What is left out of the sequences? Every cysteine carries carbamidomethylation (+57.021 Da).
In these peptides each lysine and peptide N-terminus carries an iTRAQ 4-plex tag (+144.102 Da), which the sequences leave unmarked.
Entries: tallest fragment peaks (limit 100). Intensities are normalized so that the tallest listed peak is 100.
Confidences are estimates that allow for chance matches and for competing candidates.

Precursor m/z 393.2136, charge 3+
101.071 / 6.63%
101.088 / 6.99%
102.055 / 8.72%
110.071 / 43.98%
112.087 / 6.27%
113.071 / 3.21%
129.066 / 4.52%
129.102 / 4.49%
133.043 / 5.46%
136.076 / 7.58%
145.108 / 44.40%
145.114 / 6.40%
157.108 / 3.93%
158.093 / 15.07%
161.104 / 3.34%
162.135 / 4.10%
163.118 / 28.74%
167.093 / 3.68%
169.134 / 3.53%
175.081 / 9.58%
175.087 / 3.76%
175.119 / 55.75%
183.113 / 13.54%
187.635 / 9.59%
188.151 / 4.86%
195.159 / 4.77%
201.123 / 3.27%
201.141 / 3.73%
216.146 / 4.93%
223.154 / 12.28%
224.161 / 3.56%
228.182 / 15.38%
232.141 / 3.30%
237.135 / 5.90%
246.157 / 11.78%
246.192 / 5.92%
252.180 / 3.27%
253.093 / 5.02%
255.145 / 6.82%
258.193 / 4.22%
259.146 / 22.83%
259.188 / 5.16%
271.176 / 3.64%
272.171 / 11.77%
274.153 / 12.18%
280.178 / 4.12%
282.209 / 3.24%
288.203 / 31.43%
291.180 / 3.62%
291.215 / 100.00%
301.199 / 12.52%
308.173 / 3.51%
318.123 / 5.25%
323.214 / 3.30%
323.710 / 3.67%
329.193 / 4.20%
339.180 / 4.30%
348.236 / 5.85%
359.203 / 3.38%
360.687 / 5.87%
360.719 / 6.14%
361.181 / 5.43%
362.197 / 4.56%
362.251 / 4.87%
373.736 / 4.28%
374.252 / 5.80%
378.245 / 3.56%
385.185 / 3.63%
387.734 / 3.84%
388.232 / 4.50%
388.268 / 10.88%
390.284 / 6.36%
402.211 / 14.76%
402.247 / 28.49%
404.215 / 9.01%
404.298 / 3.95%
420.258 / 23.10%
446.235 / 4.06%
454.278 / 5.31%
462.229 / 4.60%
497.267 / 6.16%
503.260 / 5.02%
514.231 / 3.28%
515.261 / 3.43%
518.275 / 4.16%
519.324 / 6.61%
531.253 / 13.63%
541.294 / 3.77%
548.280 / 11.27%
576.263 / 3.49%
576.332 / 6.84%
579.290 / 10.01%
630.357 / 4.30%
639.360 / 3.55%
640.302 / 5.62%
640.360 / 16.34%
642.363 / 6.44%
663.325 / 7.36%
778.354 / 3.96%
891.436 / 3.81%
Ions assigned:
| m/z | ion |
|---|---|
| 101.071 | Imm-Q |
| 102.055 | Imm-E |
| 145.108 | whole tag |
| 246.157 | a1 |
| 274.153 | b1 |
| 291.215 | y1 |
| 385.185 | b2-NH3 |
| 402.211 | b2 |
| 402.247 | y2-H2O |
| 420.258 | y2 |
| 503.260 | a3 |
| 514.231 | b3-NH3 |
| 519.324 | y3 |
| 531.253 | b3 |
| 630.357 | y4-NH3 |
Suggested sequence: EQEQVEK, probability 0.98
Mods: only the fixed ones
Calculated monoisotopic mass: 1176.6230 Da
Precursor mass error: -3.4 ppm
Bond coverage: 6 of 6
Organism: Mus musculus
Measured neutral mass: 1176.619 Da

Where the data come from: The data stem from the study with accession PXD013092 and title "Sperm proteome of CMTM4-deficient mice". organism=Mus musculus. The sample: material: sperm; itraq mix: Cmtm4 knockout and wild type. The digestion used trypsin. The spectra were recorded on Q Exactive.